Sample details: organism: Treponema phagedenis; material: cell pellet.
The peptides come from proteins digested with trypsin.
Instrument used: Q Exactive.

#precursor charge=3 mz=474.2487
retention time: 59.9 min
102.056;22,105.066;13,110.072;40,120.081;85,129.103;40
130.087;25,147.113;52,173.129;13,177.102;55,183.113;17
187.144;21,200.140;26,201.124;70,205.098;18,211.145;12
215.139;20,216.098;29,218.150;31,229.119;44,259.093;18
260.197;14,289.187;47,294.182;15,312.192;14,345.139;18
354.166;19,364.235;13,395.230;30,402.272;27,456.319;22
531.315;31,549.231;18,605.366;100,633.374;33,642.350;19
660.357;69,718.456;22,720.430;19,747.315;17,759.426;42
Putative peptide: GFSQEIVEEIAAK
Reliability: 99%
Also possible: nothing close
Molecular formula: C63H101N15O22; Precursor mass error: -0.2 ppm; Bond coverage: 9 of 12; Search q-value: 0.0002; Protein: Ornithine carbamoyltransferase (argI, A0A0B7GUI7); Order not fixed by the main ion series: G1-F2, S3-E5
Peak annotations: 102.056 (immonium E) | 120.081 (immonium F) | 129.103 (y1-H2O) | 130.087 (y1-NH3) | 147.113 (y1) | 177.102 (a2) | 200.140 (y2-H2O) | 201.124 (y2-NH3) | 205.098 (b2) | 216.098 (int SQ) | 218.150 (y2) | 229.119 (int VE) | 259.093 (int EE) | 289.187 (y3) | 345.139 (int SQE) | 402.272 (y4) | 531.315 (y5) | 549.231 (b5) | 642.350 (y6-H2O) | 660.357 (y6) | 759.426 (y7)